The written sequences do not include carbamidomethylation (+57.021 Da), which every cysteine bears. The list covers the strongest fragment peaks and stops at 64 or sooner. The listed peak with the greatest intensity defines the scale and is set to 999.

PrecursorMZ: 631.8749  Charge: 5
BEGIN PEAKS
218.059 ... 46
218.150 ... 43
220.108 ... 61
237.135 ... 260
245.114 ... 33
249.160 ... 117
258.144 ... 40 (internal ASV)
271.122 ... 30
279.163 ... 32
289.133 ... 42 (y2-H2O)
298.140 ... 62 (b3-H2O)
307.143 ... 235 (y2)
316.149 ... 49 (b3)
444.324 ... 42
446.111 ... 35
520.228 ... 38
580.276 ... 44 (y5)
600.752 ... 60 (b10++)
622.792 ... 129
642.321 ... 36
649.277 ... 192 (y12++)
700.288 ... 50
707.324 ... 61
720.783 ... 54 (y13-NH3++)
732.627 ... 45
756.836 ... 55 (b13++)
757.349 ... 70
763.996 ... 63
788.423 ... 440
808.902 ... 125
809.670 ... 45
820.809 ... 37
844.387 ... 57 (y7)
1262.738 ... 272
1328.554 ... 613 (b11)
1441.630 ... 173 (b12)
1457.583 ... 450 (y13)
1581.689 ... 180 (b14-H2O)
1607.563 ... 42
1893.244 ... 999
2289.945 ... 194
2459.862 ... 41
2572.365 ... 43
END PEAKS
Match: DSICKPCHMAQLASVCGSDGHTYSSVCK
Confidence in the match: probable
Molecular formula: C127H203N39O45S5
Monoisotopic mass: 3154.3399 Da
Precursor mass error: -0.6 ppm
Matched intensity: 40%
Source protein: Testican-2 (SPOCK2, Q92563)
Position in protein: 133-160
Organism: Homo sapiens
Observed mass: 3154.338 Da
Stretches of unproven order: D1-I3, C4-A10, S14-V15, G17-H21, T22-Y23, S24-V26, C27-K28

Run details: Species sampled: Homo sapiens. Recorded for this sample: material: cerebrospinal fluid. The peptides come from proteins digested with trypsin. The instrument used was Q Exactive. Fragment peaks have been charge-reduced to 1+ wherever their charge could be determined.